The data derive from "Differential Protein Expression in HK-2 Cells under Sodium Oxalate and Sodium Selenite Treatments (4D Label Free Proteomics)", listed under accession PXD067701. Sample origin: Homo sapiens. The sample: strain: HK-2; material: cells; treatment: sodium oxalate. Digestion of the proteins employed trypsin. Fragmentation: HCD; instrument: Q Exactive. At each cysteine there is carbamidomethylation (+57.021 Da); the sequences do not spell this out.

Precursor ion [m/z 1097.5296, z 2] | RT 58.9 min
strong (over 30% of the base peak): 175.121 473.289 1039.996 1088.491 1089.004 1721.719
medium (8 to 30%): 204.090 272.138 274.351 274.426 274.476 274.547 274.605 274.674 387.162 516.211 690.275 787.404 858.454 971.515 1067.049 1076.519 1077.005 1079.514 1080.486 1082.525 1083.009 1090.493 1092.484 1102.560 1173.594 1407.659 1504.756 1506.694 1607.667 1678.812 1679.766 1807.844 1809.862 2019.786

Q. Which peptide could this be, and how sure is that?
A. DRDESSPYAAMLAAQDVAQR
Match confidence: 99%

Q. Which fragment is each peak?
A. 175.12 -> y1 | 272.14 -> b2 | 387.16 -> b3 | 473.29 -> y4 | 516.21 -> b4 | 690.28 -> b6 | 787.40 -> y7 | 858.45 -> y8 | 971.52 -> y9 | 1040.00 -> y19 2+ | 1088.49 -> prec-H2O 2+ | 1089.00 -> prec-NH3 2+ | 1102.56 -> y10 | 1173.59 -> y11 | 1504.76 -> y14 | 1678.81 -> y16 | 1721.72 -> b16 | 1807.84 -> y17